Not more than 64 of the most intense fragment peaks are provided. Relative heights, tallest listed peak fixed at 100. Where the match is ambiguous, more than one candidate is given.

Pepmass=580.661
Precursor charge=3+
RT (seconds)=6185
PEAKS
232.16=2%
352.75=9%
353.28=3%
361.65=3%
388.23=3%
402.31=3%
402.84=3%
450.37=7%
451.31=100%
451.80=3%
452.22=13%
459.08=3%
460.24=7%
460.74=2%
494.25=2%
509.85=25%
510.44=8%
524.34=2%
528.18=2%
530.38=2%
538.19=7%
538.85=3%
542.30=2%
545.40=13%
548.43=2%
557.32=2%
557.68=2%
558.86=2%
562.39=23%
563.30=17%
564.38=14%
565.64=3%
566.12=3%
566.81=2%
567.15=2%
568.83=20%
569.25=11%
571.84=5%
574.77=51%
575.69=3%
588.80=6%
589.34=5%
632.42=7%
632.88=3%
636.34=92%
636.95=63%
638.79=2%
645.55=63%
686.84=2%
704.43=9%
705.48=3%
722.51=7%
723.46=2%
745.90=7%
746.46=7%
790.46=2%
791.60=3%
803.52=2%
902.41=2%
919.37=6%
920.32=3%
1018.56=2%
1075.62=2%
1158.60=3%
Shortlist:
- C[Carbamidomethyl]ANLFEALVGTLK[TMTpro] [99%]
Calculated monoisotopic mass: 1738.9612 Da | Cleavages seen: 6 of 12 | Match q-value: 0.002 | Protein match: Costars family protein ABRACL (ABRACL, Q9P1F3) | Location: 39-51 | Taxon: Homo sapiens | Order taken from the database: C1-A2, N3-L8
Peak assignments:
| m/z | ion |
|---|---|
| 232.16 | b2 |
| 451.31 | y1 |
| 460.24 | b8(2+) |
| 509.85 | b9(2+) |
| 574.77 | parent-H2O(3+) |
| 588.80 | b11(2+) |
| 636.34 | b12-H2O(2+) |
| 645.55 | b12(2+) |
| 704.43 | y4-H2O |
| 722.51 | y4 |
| 723.46 | y4 13C |
| 919.37 | b8 |
| 920.32 | b8 13C |
| 1018.56 | b9 |
| 1075.62 | b10 |
| 1158.60 | b11-H2O |

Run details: The sample derives from Homo sapiens. OOPS (AGPC phase partition) interfaces and inputs solubilised in RapiGest, reduced, alkylated, trypsin digested, TMTpro labelled, high-pH reverse-phase fractionated; nano-LC C18 on Orbitrap Eclipse, DDA with TMT MS2/MS3. Conditions of this sample: material: cultured cells; mixed conditions: mesothelioma patient-derived cell lines 7T, 8T, 13T and healthy primary control cells. Enzyme used for proteolysis: trypsin. The method of fragmentation was CID. Fragment m/z values are accurate only to about 0.5.